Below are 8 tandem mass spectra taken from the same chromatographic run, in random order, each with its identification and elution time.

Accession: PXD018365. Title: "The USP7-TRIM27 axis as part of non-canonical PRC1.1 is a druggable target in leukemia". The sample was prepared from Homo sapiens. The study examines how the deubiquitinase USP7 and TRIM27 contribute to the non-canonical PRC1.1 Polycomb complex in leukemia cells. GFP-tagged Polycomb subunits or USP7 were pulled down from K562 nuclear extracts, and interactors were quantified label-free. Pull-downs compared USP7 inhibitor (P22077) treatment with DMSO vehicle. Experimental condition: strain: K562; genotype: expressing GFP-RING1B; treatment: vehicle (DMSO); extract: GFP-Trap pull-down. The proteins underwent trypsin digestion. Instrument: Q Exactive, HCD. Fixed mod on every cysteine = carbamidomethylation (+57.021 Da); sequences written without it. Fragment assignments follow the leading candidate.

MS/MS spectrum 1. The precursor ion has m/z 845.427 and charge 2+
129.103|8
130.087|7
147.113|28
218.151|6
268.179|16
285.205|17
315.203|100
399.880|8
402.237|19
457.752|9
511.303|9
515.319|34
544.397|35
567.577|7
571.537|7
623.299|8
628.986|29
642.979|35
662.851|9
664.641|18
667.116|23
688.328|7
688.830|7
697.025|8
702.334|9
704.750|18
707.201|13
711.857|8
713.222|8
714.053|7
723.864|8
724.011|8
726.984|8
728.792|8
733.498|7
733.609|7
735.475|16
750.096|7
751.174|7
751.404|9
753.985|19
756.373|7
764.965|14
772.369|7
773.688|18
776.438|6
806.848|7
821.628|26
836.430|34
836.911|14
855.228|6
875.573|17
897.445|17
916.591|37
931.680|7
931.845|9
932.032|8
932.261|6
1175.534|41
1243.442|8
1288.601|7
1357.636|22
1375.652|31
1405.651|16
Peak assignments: 315.203 y3, 1175.534 b10, 515.319 y5, 836.430 p-H2O^2+, 1375.652 b12, 147.113 y1, 1357.636 b12-H2O, 402.237 y4, 897.445 b8, 285.205 b2, 268.179 b2-NH3, 1405.651 y13, 836.911 p-NH3^2+, 511.303 b4, 129.103 y1-H2O, 688.830 b12^2+ M+1, 130.087 y1-NH3, 688.328 b12^2+, 772.369 b14^2+, 218.151 y2
Interpretation: KRPEPSSDYDLSPAK [99%]
RT (min): 26.3

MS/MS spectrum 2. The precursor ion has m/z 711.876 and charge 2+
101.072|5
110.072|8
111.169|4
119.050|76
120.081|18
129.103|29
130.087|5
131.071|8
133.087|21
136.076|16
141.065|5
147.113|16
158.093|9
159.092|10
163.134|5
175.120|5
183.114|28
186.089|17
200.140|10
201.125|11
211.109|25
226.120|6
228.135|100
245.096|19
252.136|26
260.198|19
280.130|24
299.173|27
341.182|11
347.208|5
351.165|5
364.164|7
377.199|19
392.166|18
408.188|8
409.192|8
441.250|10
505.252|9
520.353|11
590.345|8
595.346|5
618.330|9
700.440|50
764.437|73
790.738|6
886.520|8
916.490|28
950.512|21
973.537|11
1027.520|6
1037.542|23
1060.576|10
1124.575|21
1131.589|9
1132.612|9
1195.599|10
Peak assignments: 228.135 b2, 764.437 y6, 700.440 y6-CH4SO, 129.103 y1-H2O, 299.173 b3, 211.109 b2-NH3, 1037.542 y8, 950.512 y7, 1124.575 y9, 260.198 y2, 245.096 PM[Oxidation] internal, 392.166 PM[Oxidation]F internal, 120.081 immonium F, 186.089 NA internal, 147.113 y1, 520.353 y4, 1060.576 y9-CH4SO, 159.092 immonium W, 1195.599 y10, 200.140 a2, 158.093 NA-CO internal, 618.330 PM[Oxidation]FLL internal, 886.520 y7-CH4SO, 130.087 y1-NH3
Interpretation: LNASSWPM[Oxidation]FLLK [99%]
RT (min): 58.7

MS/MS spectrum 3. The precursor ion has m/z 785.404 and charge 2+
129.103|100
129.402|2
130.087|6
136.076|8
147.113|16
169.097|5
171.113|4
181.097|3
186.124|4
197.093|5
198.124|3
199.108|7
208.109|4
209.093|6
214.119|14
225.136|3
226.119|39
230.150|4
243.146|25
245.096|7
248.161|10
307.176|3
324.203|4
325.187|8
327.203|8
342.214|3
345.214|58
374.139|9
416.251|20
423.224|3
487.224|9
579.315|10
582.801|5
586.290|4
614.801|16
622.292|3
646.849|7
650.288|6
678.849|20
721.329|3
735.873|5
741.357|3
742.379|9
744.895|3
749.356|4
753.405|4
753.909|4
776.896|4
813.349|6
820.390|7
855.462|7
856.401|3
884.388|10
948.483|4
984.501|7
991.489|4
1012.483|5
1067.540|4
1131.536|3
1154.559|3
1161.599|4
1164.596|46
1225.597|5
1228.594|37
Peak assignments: 129.103 y1-H2O, 345.214 y3, 1164.596 y10-CH4SO, 1228.594 y10, 243.146 NK internal, 678.849 y11^2+, 416.251 y4, 614.801 y10^2+, 147.113 y1, 214.119 b2, 248.161 y2, 579.315 y5, 374.139 PM[Oxidation]E internal, 742.379 y6, 487.224 PM[Oxidation]EL internal, 325.187 b3-NH3, 136.076 immonium Y, 327.203 y3-H2O, 199.108 PT internal, 646.849 y11-CH4SO^2+, 855.462 y7, 245.096 PM[Oxidation] internal, 984.501 y8, 650.288 PM[Oxidation]ELY internal, 130.087 y1-NH3, 813.349 PM[Oxidation]ELYY internal, 1225.597 b10, 197.093 b2-NH3, 582.801 y10-CH4SO^2+, 735.873 y12^2+, 169.097 AP internal, 991.489 b8, 1067.540 y9-CH4SO, 753.909 p-CH4SO^2+ M+1, 324.203 b3-H2O, 753.405 p-CH4SO^2+, 1161.599 b10-CH4SO, 776.896 p-NH3^2+, 171.113 PT-CO internal, 230.150 y2-H2O, 186.124 a2, 1131.536 y9, 342.214 b3, 1154.559 b9, 181.097 PT-H2O internal
Interpretation: VNKPM[Oxidation]ELYYAPTK [99%]
RT (min): 32.0

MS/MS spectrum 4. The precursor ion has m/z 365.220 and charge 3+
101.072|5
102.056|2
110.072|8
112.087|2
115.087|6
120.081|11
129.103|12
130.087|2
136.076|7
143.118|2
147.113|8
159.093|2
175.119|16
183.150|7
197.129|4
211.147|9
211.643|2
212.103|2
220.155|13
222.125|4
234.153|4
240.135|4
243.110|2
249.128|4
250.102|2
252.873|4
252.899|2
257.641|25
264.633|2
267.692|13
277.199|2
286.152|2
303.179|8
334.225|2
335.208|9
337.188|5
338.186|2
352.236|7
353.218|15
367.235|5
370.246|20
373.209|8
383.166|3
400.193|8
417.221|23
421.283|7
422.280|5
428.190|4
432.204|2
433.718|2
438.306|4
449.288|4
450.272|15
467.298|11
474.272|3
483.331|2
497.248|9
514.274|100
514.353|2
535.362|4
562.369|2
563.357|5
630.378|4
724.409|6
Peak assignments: 514.274 y4, 257.641 y4^2+, 417.221 y3, 370.246 b3, 175.119 y1, 450.272 b4-NH3, 353.218 b3-NH3, 467.298 b4, 497.248 y4-NH3, 400.193 y3-NH3, 303.179 y2, 352.236 b3-H2O, 421.283 LPLP internal, 724.409 y6, 101.072 a1, 563.357 b5-NH3, 240.135 b2-NH3, 234.153 b4^2+, 249.128 y4-NH3^2+, 449.288 b4-H2O, 212.103 PN internal, 286.152 y2-NH3, 243.110 NQ internal, 562.369 b5-H2O, 112.087 immonium R-NH3
Interpretation: QKLPLPNQR [99%]
RT (min): 27.5

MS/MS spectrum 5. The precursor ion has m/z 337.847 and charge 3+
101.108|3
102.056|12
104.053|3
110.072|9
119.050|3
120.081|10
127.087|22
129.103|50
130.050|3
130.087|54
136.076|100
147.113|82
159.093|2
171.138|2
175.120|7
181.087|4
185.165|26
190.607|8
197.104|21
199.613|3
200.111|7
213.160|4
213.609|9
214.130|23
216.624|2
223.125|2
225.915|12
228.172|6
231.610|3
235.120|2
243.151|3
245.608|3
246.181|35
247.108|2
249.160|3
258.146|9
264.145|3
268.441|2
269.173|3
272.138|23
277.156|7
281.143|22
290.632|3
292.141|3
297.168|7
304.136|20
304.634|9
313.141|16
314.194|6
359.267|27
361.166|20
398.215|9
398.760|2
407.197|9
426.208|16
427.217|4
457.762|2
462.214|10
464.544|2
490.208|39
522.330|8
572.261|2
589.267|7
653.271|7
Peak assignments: 136.076 immonium Y, 147.113 y1, 130.087 y1-NH3, 129.103 y1-H2O, 490.208 b4, 246.181 y2, 359.267 y3, 185.165 LV-CO internal, 214.130 b2, 197.104 b2-NH3, 361.166 b3, 426.208 b4-CH4SO, 102.056 immonium E, 462.214 a4, 522.330 y4, 297.168 b3-CH4SO, 277.156 YL internal, 653.271 b5, 228.172 y2-H2O, 181.087 b3^2+, 213.160 LV internal, 249.160 YL-CO internal, 245.608 b4^2+, 104.053 immonium M, 101.108 immonium K
Interpretation: GRM[Oxidation]EYLVK [99%]
RT (min): 24.5

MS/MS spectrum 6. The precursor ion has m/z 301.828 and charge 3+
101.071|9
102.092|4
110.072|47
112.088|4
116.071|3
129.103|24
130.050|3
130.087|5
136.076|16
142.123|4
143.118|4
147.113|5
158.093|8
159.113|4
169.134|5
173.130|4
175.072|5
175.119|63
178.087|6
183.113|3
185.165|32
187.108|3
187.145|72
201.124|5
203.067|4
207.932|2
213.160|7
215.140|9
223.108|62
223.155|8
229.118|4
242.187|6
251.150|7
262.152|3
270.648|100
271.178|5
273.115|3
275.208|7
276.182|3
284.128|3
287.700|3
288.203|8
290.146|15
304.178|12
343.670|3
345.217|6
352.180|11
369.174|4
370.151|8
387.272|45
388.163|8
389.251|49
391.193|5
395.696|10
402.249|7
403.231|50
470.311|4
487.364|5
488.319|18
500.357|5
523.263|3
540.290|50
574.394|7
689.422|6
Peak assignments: 270.648 y4^2+, 175.119 y1, 403.231 y3, 540.290 y4, 110.072 immonium H, 136.076 immonium Y, 290.146 y2, 352.180 y5^2+, 395.696 y6^2+, 370.151 SYH-H2O internal, 223.155 HI-CO internal, 388.163 SYH internal, 158.093 y1-NH3, 251.150 HI internal, 201.124 b2, 112.088 immonium R-NH3, 173.130 a2, 229.118 ID internal, 343.670 y5-NH3^2+, 183.113 b2-H2O, 523.263 y4-NH3
Interpretation: LSYHIDR [99%]
RT (min): 27.4

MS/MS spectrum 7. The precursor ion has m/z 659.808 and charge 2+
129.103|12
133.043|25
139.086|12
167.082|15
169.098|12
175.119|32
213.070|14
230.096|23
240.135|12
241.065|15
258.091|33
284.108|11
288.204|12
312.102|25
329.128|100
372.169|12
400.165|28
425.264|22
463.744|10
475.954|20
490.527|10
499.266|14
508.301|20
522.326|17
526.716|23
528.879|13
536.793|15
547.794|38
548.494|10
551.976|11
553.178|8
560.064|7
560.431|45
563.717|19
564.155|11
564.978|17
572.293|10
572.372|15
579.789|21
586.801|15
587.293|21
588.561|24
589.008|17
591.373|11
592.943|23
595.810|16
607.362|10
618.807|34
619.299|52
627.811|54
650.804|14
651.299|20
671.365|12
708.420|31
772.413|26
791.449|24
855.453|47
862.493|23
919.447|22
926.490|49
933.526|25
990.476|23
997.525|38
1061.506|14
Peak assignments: 329.128 b3, 627.811 p-CH4SO^2+, 926.490 y8-CH4SO, 855.453 y7-CH4SO, 997.525 y9-CH4SO, 547.794 y10-CH4SO^2+, 258.091 b2, 175.119 y1, 400.165 b4, 772.413 y6, 133.043 a1, 230.096 a2, 990.476 y8, 919.447 y7, 425.264 y3, 579.789 y10^2+, 651.299 p-NH3^2+, 508.301 y4-CH4SO, 1061.506 y9, 650.804 p-H2O^2+, 288.204 y2, 671.365 y5, 240.135 PAA internal, 372.169 a4, 572.293 y4, 607.362 y5-CH4SO
Interpretation: CPAAM[Oxidation]TVM[Oxidation]HLR [99%]
RT (min): 25.8

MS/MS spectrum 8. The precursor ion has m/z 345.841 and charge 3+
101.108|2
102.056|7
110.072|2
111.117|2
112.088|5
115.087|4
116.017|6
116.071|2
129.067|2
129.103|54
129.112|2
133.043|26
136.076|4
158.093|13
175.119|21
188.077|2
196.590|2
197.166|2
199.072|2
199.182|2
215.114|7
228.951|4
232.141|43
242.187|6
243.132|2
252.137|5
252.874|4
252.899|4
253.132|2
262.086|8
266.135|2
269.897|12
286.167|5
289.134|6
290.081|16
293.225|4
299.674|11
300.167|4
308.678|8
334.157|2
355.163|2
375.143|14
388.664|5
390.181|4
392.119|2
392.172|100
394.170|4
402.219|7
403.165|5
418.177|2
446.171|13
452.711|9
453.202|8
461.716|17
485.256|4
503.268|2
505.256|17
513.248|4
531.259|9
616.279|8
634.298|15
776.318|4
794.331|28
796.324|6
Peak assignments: 392.172 y3, 232.141 y2, 794.331 y6, 133.043 immonium C(cam), 175.119 y1, 461.716 y7^2+, 505.256 y4, 290.081 CE internal, 634.298 y5, 375.143 y3-NH3, 158.093 y1-NH3, 452.711 y7-H2O^2+, 531.259 b4, 453.202 y7-NH3^2+, 262.086 CE-CO internal, 102.056 immonium E, 402.219 b3, 215.114 y2-NH3, 242.187 b2, 289.134 KC internal, 112.088 immonium R-NH3, 403.165 CEL internal, 388.664 y6-H2O^2+, 776.318 y6-H2O, 513.248 b4-H2O, 503.268 a4, 188.077 y3-NH3^2+, 196.590 y3^2+, 418.177 KCE internal, 101.108 immonium K, 266.135 b4^2+, 253.132 y4^2+, 129.112 immonium R
Interpretation: LKCELCGR [99%]
RT (min): 22.9